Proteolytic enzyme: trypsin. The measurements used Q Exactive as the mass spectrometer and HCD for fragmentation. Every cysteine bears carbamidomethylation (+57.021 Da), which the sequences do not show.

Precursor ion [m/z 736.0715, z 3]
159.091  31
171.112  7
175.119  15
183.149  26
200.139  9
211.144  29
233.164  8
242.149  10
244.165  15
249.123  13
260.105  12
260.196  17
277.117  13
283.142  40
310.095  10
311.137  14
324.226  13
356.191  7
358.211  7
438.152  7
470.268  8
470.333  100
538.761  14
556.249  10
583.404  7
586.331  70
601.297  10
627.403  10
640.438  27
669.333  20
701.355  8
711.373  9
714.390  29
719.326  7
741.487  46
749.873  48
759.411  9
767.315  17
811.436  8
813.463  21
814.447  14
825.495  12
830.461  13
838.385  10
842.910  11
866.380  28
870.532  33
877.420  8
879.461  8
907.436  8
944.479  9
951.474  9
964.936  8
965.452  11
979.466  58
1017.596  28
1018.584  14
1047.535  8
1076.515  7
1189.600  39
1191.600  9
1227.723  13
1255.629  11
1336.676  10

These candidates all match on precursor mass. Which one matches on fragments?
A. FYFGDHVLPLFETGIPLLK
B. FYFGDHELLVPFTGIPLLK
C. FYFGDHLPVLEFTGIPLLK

Answer: A

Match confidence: 99%
Interpreted peaks:
260.20,y2 +LK
470.33,y4 +PL
640.44,y6 +GI
741.49,y7 +T
870.53,y8 +E
1017.60,y9 +F
1227.72,y11 +PL
311.14,b2 +FY
767.32,b6
866.38,b7 +V
979.47,b8 +L
1076.52,b9 +P
538.76,b9^2
1189.60,b10 +L
1336.68,b11 +F
283.14,a2
838.39,a7
951.47,a8
171.11,internal GI
183.15,internal LP-CO
211.14,internal LP
249.12,internal FE-CO
277.12,internal FE
324.23,internal LPL
358.21,internal PLF